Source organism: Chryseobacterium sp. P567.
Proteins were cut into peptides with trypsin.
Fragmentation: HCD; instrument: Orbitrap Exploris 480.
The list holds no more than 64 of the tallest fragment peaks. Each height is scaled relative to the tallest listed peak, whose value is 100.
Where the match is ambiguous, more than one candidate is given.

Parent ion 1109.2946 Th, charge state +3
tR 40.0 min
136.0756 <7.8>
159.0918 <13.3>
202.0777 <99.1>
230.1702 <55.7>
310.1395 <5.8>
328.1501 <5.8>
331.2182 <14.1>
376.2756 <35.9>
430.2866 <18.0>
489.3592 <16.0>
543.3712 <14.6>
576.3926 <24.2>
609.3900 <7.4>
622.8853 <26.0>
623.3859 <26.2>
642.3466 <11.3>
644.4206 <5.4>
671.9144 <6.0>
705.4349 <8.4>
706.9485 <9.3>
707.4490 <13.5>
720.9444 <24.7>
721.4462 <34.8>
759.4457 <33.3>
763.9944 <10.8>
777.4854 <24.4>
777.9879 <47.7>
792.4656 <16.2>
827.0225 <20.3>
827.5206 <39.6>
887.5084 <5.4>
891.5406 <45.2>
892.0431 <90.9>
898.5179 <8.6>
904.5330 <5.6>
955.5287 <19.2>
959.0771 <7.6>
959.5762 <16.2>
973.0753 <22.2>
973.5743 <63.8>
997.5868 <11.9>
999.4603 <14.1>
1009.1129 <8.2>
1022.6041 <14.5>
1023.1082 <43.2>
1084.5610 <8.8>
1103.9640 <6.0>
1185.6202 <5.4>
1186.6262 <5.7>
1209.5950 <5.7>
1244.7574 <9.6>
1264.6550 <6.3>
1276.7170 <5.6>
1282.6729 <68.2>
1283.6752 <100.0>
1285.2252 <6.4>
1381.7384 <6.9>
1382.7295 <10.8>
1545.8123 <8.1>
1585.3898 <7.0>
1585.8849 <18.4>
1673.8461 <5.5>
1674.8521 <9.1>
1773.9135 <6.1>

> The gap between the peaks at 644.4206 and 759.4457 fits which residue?
Gap 115.0251: aspartate (D), residue mass 115.0269.

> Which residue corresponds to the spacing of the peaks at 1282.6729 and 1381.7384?
The peaks are 99.0655 apart, matching valine (V) with residue mass 99.0684.

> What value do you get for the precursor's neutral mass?
The neutral mass is 3324.862 Da, from (m/z − 1.00728) × 3.

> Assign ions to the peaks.
imm(Y) 136.08, intact tag 230.17, internal-PTE-H2O 310.14, internal-PTE 328.15, b1 331.22, y1 376.28, b2 430.29, y2 489.36, b3 543.37, y3 576.39, b7^2+ 622.89, b7^2+ M+1 623.39, b4 644.42, y4 705.43, b9^2+ 720.94, b9^2+ M+1 721.45, b5 759.45, b10^2+ 777.49, y5 792.47, b11^2+ 827.02, b11^2+ M+1 827.52, b6 887.51, b12^2+ 891.54, b12^2+ M+1 892.04, y6 955.53, b13^2+ 973.08, b14^2+ 1022.60, y8 1185.62, y8 M+1 1186.63, b7 1244.76, y9-H2O 1264.66, y9 1282.67, y9 M+1 1283.68, y10 1381.74, y12 1673.85, y12 M+1 1674.85

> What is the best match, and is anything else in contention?
(tmt)-TVITDQK(tmt)PVLVEYVPTEYSESLK(tmt)
Certainty: near certain, 99%